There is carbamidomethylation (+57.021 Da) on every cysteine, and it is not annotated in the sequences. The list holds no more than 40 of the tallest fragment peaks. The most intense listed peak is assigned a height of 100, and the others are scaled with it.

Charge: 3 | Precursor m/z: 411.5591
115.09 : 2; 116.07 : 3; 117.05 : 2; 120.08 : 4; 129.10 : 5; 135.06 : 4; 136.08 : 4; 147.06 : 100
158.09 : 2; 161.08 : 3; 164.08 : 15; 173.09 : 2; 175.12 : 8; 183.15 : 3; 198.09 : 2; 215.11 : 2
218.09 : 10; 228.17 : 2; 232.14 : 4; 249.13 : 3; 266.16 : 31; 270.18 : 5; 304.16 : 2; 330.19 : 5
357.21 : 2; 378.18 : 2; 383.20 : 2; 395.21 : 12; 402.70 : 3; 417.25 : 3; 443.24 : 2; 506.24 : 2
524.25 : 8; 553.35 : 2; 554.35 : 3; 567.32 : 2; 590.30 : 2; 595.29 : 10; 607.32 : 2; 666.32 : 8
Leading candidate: VKEPIAAEYGR [high]
Mods: none | Formula: C55H89N15O17 | Monoisotopic mass: 1231.6561 Da | Error: -0.5 ppm | Explained intensity: 24% | Backbone bonds with an ion: 8 of 10 | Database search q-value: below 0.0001 | Protein's organism: Mycobacterium tuberculosis | Observed mass: 1231.655 Da
Marked peaks: 175.12 y1 | 232.14 y2 | 395.21 y3 | 524.25 y4 | 595.29 y5 | 666.32 y6 | 228.17 b2 | 357.21 b3 | 158.09 y1-NH3 | 215.11 y2-NH3 | 378.18 y3-NH3 | 506.24 y4-H2O | 136.08 immonium Y

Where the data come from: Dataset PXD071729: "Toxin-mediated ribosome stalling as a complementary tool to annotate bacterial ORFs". Biological source: Mycobacterium tuberculosis H37Rv. Protein cleavage by trypsin. Measured on Orbitrap Eclipse.